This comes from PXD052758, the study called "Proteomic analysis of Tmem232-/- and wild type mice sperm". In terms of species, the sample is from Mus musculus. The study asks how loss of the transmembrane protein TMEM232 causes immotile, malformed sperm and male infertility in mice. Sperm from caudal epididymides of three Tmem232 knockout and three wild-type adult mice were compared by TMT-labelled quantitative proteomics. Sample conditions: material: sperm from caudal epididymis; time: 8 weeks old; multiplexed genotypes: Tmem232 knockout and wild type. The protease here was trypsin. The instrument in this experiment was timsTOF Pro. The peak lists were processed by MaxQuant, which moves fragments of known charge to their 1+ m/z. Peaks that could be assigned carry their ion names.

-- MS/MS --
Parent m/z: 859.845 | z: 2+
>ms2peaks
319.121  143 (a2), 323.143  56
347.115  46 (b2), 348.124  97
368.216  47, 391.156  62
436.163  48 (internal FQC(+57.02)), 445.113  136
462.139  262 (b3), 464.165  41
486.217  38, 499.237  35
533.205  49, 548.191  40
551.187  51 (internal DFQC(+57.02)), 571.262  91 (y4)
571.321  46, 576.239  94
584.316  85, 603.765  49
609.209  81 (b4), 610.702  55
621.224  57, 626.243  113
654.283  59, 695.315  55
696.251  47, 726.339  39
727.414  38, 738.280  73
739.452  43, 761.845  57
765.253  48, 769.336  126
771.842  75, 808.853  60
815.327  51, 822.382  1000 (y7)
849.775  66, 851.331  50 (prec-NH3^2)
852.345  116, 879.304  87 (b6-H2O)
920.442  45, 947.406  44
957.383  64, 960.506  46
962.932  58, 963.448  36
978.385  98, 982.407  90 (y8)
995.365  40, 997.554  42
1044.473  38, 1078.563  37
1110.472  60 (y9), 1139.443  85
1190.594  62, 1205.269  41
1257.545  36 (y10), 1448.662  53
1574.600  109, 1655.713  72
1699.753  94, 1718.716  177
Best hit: C(+57.02)WDFQC(+57.02)PPGTYC(+57.02)K, 0.99
Mods: carbamidomethylation on C1, carbamidomethylation on C6 and carbamidomethylation on C12
Chemical formula: C75H103N19O22S3
Calculated mass: 1717.6687 Da
Bonds covered: 6 of 12
Measured neutral mass: 1717.675 Da